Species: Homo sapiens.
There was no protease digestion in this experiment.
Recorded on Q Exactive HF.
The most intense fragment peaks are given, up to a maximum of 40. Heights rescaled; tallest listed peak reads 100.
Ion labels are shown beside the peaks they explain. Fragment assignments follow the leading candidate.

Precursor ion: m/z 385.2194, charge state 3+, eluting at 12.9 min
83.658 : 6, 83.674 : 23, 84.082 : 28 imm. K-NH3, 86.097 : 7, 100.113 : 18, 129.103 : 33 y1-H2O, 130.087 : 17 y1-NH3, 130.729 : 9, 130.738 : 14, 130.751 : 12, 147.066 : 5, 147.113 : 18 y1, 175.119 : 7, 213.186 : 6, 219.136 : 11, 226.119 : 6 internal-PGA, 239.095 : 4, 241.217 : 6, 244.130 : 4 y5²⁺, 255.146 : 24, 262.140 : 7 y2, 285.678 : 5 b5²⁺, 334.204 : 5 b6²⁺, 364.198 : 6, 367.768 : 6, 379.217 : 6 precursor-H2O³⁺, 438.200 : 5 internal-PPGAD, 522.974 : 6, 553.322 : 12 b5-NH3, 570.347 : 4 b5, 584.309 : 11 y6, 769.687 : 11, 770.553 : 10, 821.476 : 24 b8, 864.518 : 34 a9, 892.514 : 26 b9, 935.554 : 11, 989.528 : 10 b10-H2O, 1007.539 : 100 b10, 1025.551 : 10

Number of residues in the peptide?
It contains 11 residues.

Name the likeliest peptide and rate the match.
RRSAVPPGADK
Assignment confidence: confident
Lower-ranked matches: -

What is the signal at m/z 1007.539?
The peak at m/z 1007.539 is the ion b10, which here means the first 10 residues (RRSAVPPGAD), charge 1+.